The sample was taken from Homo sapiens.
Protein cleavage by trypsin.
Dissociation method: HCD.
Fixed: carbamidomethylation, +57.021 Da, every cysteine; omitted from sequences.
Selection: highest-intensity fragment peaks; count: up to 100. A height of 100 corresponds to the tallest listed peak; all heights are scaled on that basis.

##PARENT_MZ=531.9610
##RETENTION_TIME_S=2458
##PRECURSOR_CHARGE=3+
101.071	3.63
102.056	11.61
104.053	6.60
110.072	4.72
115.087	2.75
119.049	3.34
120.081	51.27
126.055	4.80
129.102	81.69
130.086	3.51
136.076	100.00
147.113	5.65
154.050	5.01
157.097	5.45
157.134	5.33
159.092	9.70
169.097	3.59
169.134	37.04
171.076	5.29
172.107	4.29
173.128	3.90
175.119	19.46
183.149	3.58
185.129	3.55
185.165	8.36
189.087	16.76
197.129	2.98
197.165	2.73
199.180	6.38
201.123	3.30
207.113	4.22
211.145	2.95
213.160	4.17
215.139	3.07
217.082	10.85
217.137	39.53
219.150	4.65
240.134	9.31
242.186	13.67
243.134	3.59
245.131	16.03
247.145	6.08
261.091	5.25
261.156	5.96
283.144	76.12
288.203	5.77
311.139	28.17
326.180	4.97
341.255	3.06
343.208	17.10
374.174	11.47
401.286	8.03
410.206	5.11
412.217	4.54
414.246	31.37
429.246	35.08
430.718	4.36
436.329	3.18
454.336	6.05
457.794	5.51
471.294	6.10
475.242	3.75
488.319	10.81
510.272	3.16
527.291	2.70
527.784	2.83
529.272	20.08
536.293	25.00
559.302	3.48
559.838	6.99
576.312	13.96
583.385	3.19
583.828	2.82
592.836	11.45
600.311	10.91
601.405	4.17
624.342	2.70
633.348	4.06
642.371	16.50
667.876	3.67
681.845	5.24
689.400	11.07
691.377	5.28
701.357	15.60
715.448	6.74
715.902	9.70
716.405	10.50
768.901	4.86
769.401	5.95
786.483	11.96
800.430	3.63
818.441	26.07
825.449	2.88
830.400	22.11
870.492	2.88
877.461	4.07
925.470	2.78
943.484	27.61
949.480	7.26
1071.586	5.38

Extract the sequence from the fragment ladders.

Precursor m/z 531.9610, charge 3+, neutral mass 1592.861 Da.

y series | from C-terminus | start H2O + H+ (19.018):
y1 175.119: +156.101 = R
y3 343.208: +168.089 = maybe A + P; order not shown
y4 414.246: +71.038 = A
y5 529.272: +115.026 = D
y6 600.311: +71.039 = A
y7 701.357: +101.046 = T
y8 830.400: +129.043 = E
y9 943.484: +113.084 = L/I
y10 1071.586: +128.102 = K
Last y -> MH+ (whole peptide): 522.28 = an unassigned stretch

For the b series, read from the N-terminus and start from a proton (1.007):
b2 311.139: +310.132 = maybe F + Y; order not shown
b3 410.206: +99.067 = V

Between the cleavages of b 410.206 and y 1071.586, by the precursor mass: 113.08 = L/I

From these steps alone: (310.132 Da)VLKLETADA(168.089 Da)R. L = Leu or Ile.

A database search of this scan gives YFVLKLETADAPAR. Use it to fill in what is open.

YF weighs 310.132, for the gap of 310.132.
PA weighs 168.090, for the gap of 168.089.
Its calculated mass is 1592.856 Da, and the precursor gives 1592.861.

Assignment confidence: confident
Fragment matches:
ion	m/z
E immonium	102.056
F immonium	120.081
Y immonium	136.076
int. AP	169.097
y(3)++	172.107
y(1)	175.119
int. VL-CO	185.165
int. VL	213.160
int. LE-CO	215.139
int. FV-CO	219.150
int. APA	240.134
int. LK	242.186
int. LE	243.134
int. FV	247.145
a(2)	283.144
b(2)	311.139
y(3)-NH3	326.180
int. VLK	341.255
y(3)	343.208
b(3)	410.206
y(4)	414.246
int. VLKL	454.336
y(10)-H2O++	527.291
y(10)-NH3++	527.784
y(5)	529.272
y(10)++	536.293
y(11)-H2O++	583.828
y(11)++	592.836
y(6)	600.311
y(12)++	642.371
y(7)	701.357
y(13)++	715.902
y(13)++ 13C	716.405
y(8)	830.400
y(9)-H2O	925.470
y(9)	943.484
y(10)	1071.586